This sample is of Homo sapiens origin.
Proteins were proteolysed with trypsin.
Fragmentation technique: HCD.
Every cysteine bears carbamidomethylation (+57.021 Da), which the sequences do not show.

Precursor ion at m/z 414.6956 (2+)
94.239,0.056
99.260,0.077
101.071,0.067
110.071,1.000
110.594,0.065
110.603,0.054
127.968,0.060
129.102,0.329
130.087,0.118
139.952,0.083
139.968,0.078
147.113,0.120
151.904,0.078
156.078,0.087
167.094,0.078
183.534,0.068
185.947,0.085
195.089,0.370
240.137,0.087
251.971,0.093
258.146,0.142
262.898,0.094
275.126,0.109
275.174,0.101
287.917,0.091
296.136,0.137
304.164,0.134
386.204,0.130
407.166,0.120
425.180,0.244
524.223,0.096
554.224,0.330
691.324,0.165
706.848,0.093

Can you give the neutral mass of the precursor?
Neutral mass: 827.377 Da; formula: (m/z − 1.00728) × 2.

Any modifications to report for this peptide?
No modifications to list.

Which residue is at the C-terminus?
Lysine (K)

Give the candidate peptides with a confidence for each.
HGTEEQK
How sure: 99%

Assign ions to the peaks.
- 101.071: Imm-Q
- 110.071: Imm-H
- 129.102: y1-H2O+
- 130.087: y1-NH3+
- 147.113: y1+
- 167.094: a2+
- 195.089: b2+
- 258.146: y2-NH3+
- 275.174: y2+
- 296.136: b3+
- 386.204: y3-H2O+
- 407.166: b4-H2O+
- 425.180: b4+
- 554.224: b5+
- 691.324: y6+